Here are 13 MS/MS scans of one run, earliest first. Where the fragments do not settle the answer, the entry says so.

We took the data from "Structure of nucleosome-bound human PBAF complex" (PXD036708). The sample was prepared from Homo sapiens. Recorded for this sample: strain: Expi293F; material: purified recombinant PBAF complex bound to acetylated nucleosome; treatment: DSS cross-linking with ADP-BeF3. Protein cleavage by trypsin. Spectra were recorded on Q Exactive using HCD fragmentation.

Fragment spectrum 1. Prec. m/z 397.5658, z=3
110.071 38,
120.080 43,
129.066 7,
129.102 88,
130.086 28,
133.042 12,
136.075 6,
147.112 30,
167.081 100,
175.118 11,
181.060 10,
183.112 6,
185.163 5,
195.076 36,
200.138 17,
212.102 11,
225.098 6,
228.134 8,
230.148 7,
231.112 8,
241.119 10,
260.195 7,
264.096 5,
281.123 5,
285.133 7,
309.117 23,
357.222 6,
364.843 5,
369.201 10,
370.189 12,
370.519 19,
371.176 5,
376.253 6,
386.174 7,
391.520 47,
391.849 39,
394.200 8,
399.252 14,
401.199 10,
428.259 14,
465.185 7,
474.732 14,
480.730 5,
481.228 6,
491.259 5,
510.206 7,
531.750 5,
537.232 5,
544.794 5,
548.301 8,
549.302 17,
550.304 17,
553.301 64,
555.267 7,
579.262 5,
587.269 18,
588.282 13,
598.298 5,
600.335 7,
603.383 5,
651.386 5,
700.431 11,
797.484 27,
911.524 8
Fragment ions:
mz,ion
129.102,y(1)-H2O
130.086,y(1)-NH3
147.112,y(1)
183.112,b(2)
376.253,y(3)
491.259,b(5)
603.383,y(5)
700.431,y(6)
797.484,y(7)
911.524,y(8)
Ranking:
- LS[-18.0106]PNPPNLTKK (35%)

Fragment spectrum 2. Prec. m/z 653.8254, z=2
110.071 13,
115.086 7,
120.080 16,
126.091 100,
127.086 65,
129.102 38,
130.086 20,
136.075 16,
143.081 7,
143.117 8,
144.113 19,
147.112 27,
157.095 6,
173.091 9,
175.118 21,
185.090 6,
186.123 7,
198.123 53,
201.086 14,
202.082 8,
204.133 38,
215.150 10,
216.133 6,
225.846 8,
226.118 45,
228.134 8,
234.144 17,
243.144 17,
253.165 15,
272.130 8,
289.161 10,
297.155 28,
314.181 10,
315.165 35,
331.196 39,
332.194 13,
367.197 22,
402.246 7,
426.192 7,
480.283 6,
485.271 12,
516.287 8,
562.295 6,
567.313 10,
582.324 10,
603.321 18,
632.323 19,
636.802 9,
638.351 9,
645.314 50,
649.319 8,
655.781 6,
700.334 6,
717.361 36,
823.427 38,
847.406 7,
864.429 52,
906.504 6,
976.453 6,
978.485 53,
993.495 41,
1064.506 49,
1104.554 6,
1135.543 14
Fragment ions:
mz,ion
120.080,immonium F
144.113,a(1)
175.118,y(1)
215.150,a(2)
226.118,b(2)-NH3
243.144,b(2)
289.161,y(2)
297.155,b(3)-NH3
314.181,b(3)
315.165,SNL internal
402.246,y(3)
426.192,b(4)-NH3
516.287,y(4)
603.321,y(5)
645.314,precursor-NH3++
700.334,y(6)-NH3
717.361,y(6)
847.406,y(7)-NH3
864.429,y(7)
976.453,y(8)-NH3
1064.506,y(9)
1135.543,y(10)
Ranking:
- [+43.0058]-KAAEFNSNLNR (80%)
- K[+43.0058]AAEFNSNLNR (5%)
These differ only in where the modification sits.
Protein: PHD finger protein 10 (PHF10, Q8WUB8) | Protein positions: 206-216 | Protein's organism: Homo sapiens

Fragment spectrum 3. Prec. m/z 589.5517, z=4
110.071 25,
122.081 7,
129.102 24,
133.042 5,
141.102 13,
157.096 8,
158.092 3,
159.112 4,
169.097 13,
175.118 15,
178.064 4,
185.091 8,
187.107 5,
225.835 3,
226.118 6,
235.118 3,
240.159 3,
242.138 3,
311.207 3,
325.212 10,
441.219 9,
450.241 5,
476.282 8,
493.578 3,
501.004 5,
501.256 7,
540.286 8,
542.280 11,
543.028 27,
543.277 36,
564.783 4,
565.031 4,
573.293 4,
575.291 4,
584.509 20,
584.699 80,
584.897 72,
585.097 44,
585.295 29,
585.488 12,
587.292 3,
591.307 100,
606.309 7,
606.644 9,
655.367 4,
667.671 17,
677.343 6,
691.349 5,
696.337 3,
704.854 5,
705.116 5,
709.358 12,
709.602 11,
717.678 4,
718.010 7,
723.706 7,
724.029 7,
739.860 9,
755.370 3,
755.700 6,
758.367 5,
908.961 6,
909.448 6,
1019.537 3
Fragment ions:
mz,ion
110.071,immonium H
158.092,y(1)-NH3
159.112,a(2)
169.097,b(2)-H2O
175.118,y(1)
187.107,b(2)
226.118,PAG internal
450.241,y(3)
493.578,y(13)+++
543.028,y(21)++++
543.277,y(21)++++ isotope
564.783,y(22)++++
565.031,y(22)++++ isotope
585.295,precursor-NH3++++
606.309,y(17)+++
606.644,y(17)+++ isotope
667.671,y(19)+++
723.706,y(21)+++
739.860,y(13)++
758.367,y(6)
908.961,y(17)++
Ranking:
- VSPAPSPAGIPHGSQTIGNHFQR (85%)
Monoisotopic mass: 2354.1880 Da | Matched intensity: 30% | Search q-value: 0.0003 | Protein: AT-rich interactive domain-containing protein 2 (ARID2, Q68CP9) | Protein positions: 630-652 | Protein's organism: Homo sapiens

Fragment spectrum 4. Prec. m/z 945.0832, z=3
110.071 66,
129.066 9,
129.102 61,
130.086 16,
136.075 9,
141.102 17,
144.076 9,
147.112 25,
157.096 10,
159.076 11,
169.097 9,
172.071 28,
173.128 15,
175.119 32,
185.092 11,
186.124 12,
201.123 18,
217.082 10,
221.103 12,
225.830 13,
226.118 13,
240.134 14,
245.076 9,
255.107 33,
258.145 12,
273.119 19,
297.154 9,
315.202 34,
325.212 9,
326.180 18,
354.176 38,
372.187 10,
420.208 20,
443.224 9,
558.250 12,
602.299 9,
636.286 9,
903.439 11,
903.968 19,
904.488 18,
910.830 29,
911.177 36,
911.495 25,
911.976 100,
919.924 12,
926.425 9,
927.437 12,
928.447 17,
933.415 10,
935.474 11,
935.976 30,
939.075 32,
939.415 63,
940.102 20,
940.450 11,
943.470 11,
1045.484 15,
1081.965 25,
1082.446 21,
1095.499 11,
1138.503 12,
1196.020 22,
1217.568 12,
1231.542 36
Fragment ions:
mz,ion
129.102,y(1)-H2O
130.086,y(1)-NH3
144.076,a(2)
147.112,y(1)
172.071,b(2)
201.123,y(2)-NH3
240.134,GTV-H2O internal
255.107,b(3)-H2O
258.145,GTV internal
273.119,b(3)
315.202,y(3)
354.176,b(4)-H2O
372.187,b(4)
443.224,b(5)
558.250,b(6)
939.075,precursor-H2O+++
939.415,precursor-NH3+++
1045.484,y(10)
1081.965,y(20)++
1138.503,y(21)++
1196.020,y(22)++
1217.568,y(12)
1231.542,y(23)++
Ranking:
- [+57.0215]-GGTVADLDEQDEETVTAGGKEDEDPAK (35%)

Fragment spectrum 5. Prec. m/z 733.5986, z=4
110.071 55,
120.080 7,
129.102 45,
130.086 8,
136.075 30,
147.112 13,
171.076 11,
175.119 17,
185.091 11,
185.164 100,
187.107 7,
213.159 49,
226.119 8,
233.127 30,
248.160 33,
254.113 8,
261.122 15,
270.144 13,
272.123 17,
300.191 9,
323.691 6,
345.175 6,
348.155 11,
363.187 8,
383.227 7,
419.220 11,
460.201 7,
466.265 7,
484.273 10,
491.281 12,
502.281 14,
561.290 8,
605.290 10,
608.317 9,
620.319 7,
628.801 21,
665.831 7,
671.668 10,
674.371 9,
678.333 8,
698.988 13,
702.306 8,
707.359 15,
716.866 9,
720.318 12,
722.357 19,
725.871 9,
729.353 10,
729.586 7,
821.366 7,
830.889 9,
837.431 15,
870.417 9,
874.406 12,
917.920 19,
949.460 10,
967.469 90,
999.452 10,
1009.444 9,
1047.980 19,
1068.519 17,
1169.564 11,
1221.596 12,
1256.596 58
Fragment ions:
mz,ion
110.071,immonium H
136.075,immonium Y
175.119,y(1)
270.144,b(3)-NH3
348.155,PYS internal
419.220,b(7)++
502.281,y(4)
561.290,b(5)
608.317,y(9)++
665.831,y(10)++
674.371,b(6)
698.988,y(17)+++
830.889,y(13)++
837.431,b(7)
874.406,y(14)++
917.920,y(15)++
999.452,y(16)++
1047.980,y(17)++
Ranking:
- KASHHIYPYSSSQDDEEWLRPVMR (90%)
Monoisotopic mass: 2930.3770 Da | Matched intensity: 26% | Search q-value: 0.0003 | Protein: SWI/SNF complex subunit SMARCC1 (SMARCC1, Q92922) | Protein positions: 201-224 | Protein's organism: Homo sapiens

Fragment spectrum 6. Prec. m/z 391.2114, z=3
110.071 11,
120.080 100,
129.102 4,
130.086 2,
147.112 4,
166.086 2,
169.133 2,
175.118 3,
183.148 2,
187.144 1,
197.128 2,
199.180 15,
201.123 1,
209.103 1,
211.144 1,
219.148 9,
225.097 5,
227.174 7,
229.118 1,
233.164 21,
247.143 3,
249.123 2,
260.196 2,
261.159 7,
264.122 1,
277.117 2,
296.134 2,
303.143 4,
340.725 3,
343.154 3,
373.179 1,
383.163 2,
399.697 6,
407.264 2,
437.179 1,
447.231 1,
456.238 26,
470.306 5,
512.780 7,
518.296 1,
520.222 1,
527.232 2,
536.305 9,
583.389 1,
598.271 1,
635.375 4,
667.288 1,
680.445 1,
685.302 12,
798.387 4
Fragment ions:
mz,ion
110.071,immonium H
120.080,immonium F
166.086,y(1)
199.180,LL-CO internal
201.123,LS internal
209.103,AH internal
225.097,HS internal
227.174,LL internal
233.164,a(2)
261.159,b(2)
264.122,y(4)++
296.134,SAH internal
303.143,y(2)
343.154,y(6)++
383.163,SAHS internal
399.697,y(7)++
447.231,y(8)-H2O++
456.238,y(8)++
512.780,y(9)++
527.232,y(4)
598.271,y(5)
667.288,y(6)-H2O
685.302,y(6)
798.387,y(7)
Ranking:
- FLLLSAHSHF (99%)
Monoisotopic mass: 1170.6186 Da | Matched intensity: 78% | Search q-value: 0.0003 | Protein: AT-rich interactive domain-containing protein 2 (ARID2, Q68CP9) | Protein positions: 315-324 | Protein's organism: Homo sapiens

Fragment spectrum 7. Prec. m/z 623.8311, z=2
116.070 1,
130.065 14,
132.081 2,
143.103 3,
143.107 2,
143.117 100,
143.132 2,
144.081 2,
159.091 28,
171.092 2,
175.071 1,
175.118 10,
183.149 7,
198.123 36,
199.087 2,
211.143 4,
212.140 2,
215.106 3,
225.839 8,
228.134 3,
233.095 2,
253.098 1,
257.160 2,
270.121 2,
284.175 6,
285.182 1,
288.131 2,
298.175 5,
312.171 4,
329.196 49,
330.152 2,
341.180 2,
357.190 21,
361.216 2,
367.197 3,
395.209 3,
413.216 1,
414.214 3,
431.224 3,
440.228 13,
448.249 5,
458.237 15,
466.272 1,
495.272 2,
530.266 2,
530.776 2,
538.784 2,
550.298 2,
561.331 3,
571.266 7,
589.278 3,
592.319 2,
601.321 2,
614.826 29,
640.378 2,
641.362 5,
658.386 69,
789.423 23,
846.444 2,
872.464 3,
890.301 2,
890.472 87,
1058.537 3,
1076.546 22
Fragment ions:
mz,ion
143.117,a(1)
159.091,immonium W
175.071,SS internal
175.118,y(1)
183.149,PI-CO internal
211.143,PI internal
233.095,TM internal
257.160,y(2)-NH3
270.121,WT-H2O internal
288.131,WT internal
298.175,PIS internal
329.196,a(2)
357.190,b(2)
361.216,y(3)
431.224,y(4)-NH3
440.228,b(3)-H2O
448.249,y(4)
458.237,b(3)
530.266,y(9)-NH3++
538.784,y(9)++
561.331,y(5)
571.266,b(4)-H2O
589.278,b(4)
614.826,precursor-H2O++
640.378,y(6)-H2O
641.362,y(6)-NH3
658.386,y(6)
789.423,y(7)
872.464,y(8)-H2O
890.472,y(8)
1058.537,y(9)-H2O
1076.546,y(9)
Ranking:
- [+57.0215]-LWTMPISSVR (85%)
Monoisotopic mass: 1245.6540 Da | Matched intensity: 81% | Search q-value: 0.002 | Protein: Protein polybromo-1 (PBRM1, Q86U86) | Protein positions: 1075-1084 | Protein's organism: Homo sapiens

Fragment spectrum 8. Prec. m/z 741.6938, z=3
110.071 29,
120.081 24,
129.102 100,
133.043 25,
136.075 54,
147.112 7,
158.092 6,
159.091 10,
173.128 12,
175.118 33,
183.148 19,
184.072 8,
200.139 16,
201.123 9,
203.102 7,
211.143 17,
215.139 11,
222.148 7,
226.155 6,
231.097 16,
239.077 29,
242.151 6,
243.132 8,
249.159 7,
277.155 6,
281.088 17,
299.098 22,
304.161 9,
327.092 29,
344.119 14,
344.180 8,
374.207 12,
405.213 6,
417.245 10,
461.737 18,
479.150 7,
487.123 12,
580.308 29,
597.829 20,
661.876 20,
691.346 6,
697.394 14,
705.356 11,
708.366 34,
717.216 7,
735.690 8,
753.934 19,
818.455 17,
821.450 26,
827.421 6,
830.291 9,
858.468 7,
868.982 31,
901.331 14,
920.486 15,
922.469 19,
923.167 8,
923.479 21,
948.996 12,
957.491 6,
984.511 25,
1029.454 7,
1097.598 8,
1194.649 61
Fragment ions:
mz,ion
133.043,immonium C(cam)
136.075,immonium Y
158.092,y(1)-NH3
175.118,y(1)
183.148,PL-CO internal
200.139,AK internal
203.102,TE-CO internal
211.143,PL internal
215.139,EL-CO internal
226.155,KP internal
231.097,TE internal
242.151,LQ internal
243.132,EL internal
249.159,LY-CO internal
277.155,LY internal
299.098,a(4)
304.161,y(2)
327.092,b(4)
344.180,TEL internal
374.207,PLY internal
405.213,YLQ internal
417.245,y(3)
487.123,b(5)
580.308,y(4)
597.829,y(9)++
661.876,y(10)++
691.346,y(5)-NH3
697.394,y(11)++
708.366,y(5)
717.216,b(7)
735.690,precursor-H2O+++
753.934,y(12)++
818.455,y(13)++
821.450,y(6)
830.291,b(8)
868.982,y(14)++
901.331,b(9)
948.996,y(15)++
984.511,y(7)
1097.598,y(8)
1194.649,y(9)
Ranking:
- D[-18.0106]DGGC[+57.0215]TELAKPLYLQYLER (45%)
- DD[-18.0106]GGC[+57.0215]TELAKPLYLQYLER (45%)
These differ only in where the modification sits.
Protein: Chromatin-remodeling ATPase INO80 (INO80, Q9ULG1) | Protein positions: 9-27 | Protein's organism: Homo sapiens

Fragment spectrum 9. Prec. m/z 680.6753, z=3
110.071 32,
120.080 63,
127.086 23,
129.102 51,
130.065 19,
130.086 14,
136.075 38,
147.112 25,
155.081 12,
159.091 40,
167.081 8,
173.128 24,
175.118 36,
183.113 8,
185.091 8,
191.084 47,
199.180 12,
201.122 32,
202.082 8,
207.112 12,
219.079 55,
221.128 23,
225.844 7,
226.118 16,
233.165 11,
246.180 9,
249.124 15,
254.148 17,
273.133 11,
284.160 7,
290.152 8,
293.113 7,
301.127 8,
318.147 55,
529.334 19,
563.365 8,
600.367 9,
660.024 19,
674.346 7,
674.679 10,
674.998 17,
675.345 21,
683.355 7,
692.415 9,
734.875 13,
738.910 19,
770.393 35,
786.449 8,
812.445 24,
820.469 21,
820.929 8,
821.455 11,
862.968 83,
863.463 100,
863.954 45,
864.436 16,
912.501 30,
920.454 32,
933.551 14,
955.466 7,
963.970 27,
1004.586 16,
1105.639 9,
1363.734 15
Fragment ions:
mz,ion
120.080,immonium F
129.102,y(1)-H2O
130.086,y(1)-NH3
136.075,immonium Y
147.112,y(1)
159.091,immonium W
173.128,y(3)++
183.113,b(2)-H2O
201.122,b(2)
246.180,y(2)
284.160,PSV internal
529.334,y(5)
600.367,y(6)
674.679,precursor-H2O+++
674.998,precursor-NH3+++
734.875,y(12)++
770.393,y(13)++
786.449,y(7)
920.454,y(15)++
963.970,y(16)++
Ranking:
- LSNWAYEFDKWAPSVVK (99%)
Monoisotopic mass: 2039.0153 Da | Matched intensity: 34% | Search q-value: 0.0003 | Protein: SWI/SNF-related matrix-associated actin-dependent regulator of chromatin subfamily A member 4 (SMARCA4, P51532) | Protein positions: 815-831 | Protein's organism: Homo sapiens

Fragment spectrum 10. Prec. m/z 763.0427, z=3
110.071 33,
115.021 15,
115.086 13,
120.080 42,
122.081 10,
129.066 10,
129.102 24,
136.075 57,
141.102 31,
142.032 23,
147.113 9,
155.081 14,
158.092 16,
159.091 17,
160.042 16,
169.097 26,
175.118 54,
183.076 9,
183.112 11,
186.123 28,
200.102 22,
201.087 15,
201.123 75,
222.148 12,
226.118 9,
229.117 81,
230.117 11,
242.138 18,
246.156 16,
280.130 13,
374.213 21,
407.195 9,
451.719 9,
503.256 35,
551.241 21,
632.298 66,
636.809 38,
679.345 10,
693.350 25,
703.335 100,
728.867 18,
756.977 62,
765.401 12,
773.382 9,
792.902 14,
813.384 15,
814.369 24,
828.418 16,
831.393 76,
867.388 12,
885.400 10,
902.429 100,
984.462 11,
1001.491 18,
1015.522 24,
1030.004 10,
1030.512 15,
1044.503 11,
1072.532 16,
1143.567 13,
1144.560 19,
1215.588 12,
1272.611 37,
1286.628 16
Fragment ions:
mz,ion
158.092,y(1)-NH3
175.118,y(1)
183.076,AE-H2O internal
200.102,AQ internal
201.087,AE internal
201.123,a(2)
229.117,b(2)
246.156,y(2)
374.213,y(3)
407.195,y(7)-H2O++
451.719,y(8)++
503.256,y(4)
632.298,y(5)
636.809,b(11)++
693.350,b(12)++
703.335,y(6)
728.867,b(13)++
792.902,b(14)++
813.384,y(7)-H2O
814.369,y(7)-NH3
828.418,b(15)++
831.393,y(7)
885.400,y(8)-NH3
902.429,y(8)
984.462,b(8)-NH3
1001.491,b(8)
1015.522,y(9)
1030.004,y(18)++
1030.512,y(18)++ isotope
1072.532,b(9)
1143.567,b(10)
1144.560,y(10)
1215.588,y(11)
1272.611,b(11)
1286.628,y(12)
Ranking:
- VEVDMEK[+57.0215]IAAEIAQAEEQAR (35%)
- VEVDM[+57.0215]EKIAAEIAQAEEQAR (15%)
- VEVDME[+57.0215]KIAAEIAQAEEQAR (10%)
- VEVD[+57.0215]MEKIAAEIAQAEEQAR (10%)
These differ only in where the modification sits.

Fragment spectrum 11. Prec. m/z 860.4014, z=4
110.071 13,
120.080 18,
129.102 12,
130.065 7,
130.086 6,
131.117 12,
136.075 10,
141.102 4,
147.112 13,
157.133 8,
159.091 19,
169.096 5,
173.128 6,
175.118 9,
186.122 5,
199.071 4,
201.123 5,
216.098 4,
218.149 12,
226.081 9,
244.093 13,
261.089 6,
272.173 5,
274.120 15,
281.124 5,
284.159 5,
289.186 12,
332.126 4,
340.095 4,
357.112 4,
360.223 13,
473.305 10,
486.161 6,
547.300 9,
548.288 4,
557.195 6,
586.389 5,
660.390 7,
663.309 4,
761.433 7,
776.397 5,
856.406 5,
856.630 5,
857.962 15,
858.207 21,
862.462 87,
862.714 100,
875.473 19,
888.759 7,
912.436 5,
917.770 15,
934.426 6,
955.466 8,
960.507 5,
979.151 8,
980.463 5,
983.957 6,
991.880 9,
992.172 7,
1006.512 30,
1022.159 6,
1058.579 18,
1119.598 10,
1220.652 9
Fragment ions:
mz,ion
110.071,immonium H
120.080,immonium F
129.102,y(1)-H2O
130.086,y(1)-NH3
136.075,immonium Y
147.112,y(1)
159.091,immonium W
216.098,a(2)
226.081,b(2)-H2O
244.093,b(2)
332.126,MEA internal
486.161,b(4)-H2O
548.288,y(4)
557.195,b(5)-H2O
663.309,y(5)
776.397,y(6)
856.406,y(21)+++
888.759,y(22)+++
917.770,y(23)+++
934.426,y(15)++
955.466,y(24)+++
960.507,y(8)
979.151,y(25)+++
983.957,y(16)++
1022.159,y(26)+++
Ranking:
- ENMEAISPLK[+57.0215]NGMVEDWDSFQAILDHTYK (55%)
- ENMEAISPLKNGM[+57.0215]VEDWDSFQAILDHTYK (15%)
These differ only in where the modification sits.

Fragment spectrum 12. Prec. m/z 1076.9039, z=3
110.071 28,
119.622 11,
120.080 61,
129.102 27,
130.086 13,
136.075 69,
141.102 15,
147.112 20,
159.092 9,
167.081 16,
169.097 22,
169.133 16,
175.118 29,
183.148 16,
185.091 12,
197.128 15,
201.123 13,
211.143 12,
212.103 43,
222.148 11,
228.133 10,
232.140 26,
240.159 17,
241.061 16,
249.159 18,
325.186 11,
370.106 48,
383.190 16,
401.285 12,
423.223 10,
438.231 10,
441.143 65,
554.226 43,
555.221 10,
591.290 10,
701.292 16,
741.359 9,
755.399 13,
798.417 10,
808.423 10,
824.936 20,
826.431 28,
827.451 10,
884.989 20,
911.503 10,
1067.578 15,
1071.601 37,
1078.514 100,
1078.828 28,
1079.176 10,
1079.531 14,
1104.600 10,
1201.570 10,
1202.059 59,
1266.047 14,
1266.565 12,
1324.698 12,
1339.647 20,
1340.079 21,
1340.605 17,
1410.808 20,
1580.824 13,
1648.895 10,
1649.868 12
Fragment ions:
mz,ion
120.080,immonium F
129.102,y(1)-H2O
130.086,y(1)-NH3
136.075,immonium Y
147.112,y(1)
438.231,y(3)
798.417,y(6)
824.936,y(14)++
911.503,y(7)
1067.578,y(9)
1324.698,y(11)
1580.824,b(15)
1648.895,y(14)
Ranking:
- RPVVEGSLGSPPFEKPNIEQGVLNFVQYK (65%)

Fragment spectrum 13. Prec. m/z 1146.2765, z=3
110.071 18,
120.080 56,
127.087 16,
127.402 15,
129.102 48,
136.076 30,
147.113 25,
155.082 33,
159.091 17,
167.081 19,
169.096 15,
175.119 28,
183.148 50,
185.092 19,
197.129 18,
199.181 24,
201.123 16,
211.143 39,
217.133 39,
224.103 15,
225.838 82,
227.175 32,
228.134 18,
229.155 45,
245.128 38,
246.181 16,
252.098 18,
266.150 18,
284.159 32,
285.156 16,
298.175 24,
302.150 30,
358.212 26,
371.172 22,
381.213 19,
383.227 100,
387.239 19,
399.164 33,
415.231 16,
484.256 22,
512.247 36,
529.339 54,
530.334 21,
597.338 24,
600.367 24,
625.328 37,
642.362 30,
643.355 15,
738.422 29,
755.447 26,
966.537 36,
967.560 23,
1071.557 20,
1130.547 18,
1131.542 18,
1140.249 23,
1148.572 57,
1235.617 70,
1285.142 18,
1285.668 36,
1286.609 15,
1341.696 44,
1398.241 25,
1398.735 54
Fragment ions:
mz,ion
120.080,immonium F
129.102,y(1)-H2O
136.076,immonium Y
147.113,y(1)
159.091,immonium W
228.134,b(2)
229.155,y(2)-NH3
246.181,y(2)
266.150,PSV-H2O internal
284.159,PSV internal
285.156,b(3)
298.175,PLS internal
302.150,GPF internal
358.212,PFL internal
383.227,PSVV internal
415.231,GPFL internal
512.247,b(5)-NH3
529.339,y(5)
600.367,y(6)
625.328,b(6)-NH3
642.362,b(6)
738.422,b(7)-NH3
755.447,b(7)
1130.547,y(19)++
1235.617,y(21)++
1285.142,y(22)++
1341.696,y(23)++
1398.241,y(24)++
1398.735,y(24)++ isotope
Ranking:
- INGPFLIIVPLSTLSNWAYEFDKW[+31.9898]APSVVK (20%)
- INGPFLIIVPLSTLSNW[+31.9898]AYEFDKWAPSVVK (15%)
These differ only in where the modification sits.